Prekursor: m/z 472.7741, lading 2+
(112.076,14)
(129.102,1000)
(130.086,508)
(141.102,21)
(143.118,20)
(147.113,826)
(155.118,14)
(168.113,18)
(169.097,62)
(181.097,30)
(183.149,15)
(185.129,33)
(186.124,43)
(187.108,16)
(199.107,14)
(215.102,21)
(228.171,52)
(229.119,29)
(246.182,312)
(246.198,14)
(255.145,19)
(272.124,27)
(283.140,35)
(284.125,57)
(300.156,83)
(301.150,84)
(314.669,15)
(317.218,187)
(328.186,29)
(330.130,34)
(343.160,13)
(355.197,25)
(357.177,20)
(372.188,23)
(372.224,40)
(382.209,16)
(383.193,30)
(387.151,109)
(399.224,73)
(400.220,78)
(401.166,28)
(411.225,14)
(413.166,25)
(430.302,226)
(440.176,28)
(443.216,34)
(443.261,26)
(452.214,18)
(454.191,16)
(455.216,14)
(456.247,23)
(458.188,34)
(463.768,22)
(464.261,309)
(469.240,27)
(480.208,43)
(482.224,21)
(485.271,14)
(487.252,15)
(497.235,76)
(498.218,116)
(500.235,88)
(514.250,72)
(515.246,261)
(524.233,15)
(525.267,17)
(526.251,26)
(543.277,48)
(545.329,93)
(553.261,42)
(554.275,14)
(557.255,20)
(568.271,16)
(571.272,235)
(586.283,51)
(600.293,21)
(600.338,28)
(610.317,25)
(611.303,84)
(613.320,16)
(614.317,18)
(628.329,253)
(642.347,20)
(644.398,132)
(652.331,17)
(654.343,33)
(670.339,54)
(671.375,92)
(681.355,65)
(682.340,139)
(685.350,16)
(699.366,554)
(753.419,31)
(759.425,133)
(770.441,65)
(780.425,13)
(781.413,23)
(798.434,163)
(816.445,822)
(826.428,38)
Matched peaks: {"147.113": "y1 +K", "246.182": "y2 +V", "317.218": "y3 +A", "430.302": "y4 +L", "545.329": "y5 +D", "644.398": "y6 +V", "759.425": "y7 +D", "816.445": "y8 +G", "186.124": "b2 +KG", "301.150": "b3 +D", "400.220": "b4 +V", "515.246": "b5 +D", "628.329": "b6 +L", "314.669": "b6++", "699.366": "b7 +A", "798.434": "b8 +V", "129.102": "y1-H2O", "130.086": "y1-NH3", "228.171": "y2-H2O", "168.113": "b2-H2O", "169.097": "b2-NH3", "283.140": "b3-H2O", "284.125": "b3-NH3", "382.209": "b4-H2O", "383.193": "b4-NH3", "497.235": "b5-H2O", "498.218": "b5-NH3", "610.317": "b6-H2O", "611.303": "b6-NH3", "681.355": "b7-H2O", "682.340": "b7-NH3", "780.425": "b8-H2O", "781.413": "b8-NH3", "372.224": "a4", "487.252": "a5", "600.338": "a6", "671.375": "a7", "770.441": "a8", "463.768": "prec-H2O++", "464.261": "prec-NH3++", "185.129": "LA internal", "187.108": "DV-CO internal", "215.102": "DV internal", "229.119": "DL internal", "272.124": "GDV internal", "300.156": "DLA internal", "328.186": "VDL internal", "330.130": "DVD internal", "387.151": "GDVD internal", "399.224": "VDLA internal", "443.216": "DVDL internal"}
Call: KGDVDLAVK
Assignment confidence: 99%
Alternative assignments: none close
Monoisotopic mass: 943.5338 Da
Matched intensity: 84%
Bond coverage: 8 of 8
Precursor neutral mass: 943.534 Da
Stretches of unproven order: none

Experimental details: Proteolytic enzyme: trypsin. Data were collected with HCD fragmentation on Orbitrap Exploris 480.